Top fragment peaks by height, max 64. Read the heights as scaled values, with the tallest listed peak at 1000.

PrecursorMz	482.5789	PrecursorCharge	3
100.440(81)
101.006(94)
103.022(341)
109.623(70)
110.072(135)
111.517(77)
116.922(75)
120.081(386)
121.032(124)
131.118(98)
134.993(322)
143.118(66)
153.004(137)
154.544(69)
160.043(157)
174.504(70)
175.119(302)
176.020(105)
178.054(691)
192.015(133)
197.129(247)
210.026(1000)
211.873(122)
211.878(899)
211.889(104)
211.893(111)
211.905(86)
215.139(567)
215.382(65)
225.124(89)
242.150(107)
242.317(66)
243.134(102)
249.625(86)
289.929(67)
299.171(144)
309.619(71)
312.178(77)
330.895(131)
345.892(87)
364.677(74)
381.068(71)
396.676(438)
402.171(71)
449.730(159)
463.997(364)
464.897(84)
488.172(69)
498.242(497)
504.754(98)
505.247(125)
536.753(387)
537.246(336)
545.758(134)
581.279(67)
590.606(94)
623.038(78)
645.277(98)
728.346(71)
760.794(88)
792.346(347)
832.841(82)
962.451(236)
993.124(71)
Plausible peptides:
1. ELIQGIFM(ox)GEHR, 0.99
Modifications: oxidation on M8
Chemical formula: C63H100N18O19S
Monoisotopic mass: 1444.7133 Da
Precursor mass error: +1.1 ppm
Share of listed intensity explained: 38%
Protein match: Zinc finger protein 699 (ZNF699, Q32M78)
Taxon: Homo sapiens
Precursor neutral mass: 1444.715 Da
Matched peaks:
  175.119 y1
  312.178 y2
  498.242 y4
  249.625 y4++
  645.277 y5
  792.346 y6
  396.676 y6++
  962.451 y8
  545.758 y9++
  243.134 b2
  581.279 y5-CH4SO
  728.346 y6-CH4SO
  364.677 y6-CH4SO++
  536.753 y9-H2O++
  537.246 y9-NH3++
  225.124 b2-H2O
  215.139 a2
  299.171 internal IQG
  110.072 imm H
  120.081 imm F

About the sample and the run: Species of origin: Homo sapiens. Conditions of this sample: strain: U2OS; material: cells; method: Q Exactive HF; fraction: F3. Enzymatic digestion was performed using trypsin. Ions fragmented via HCD.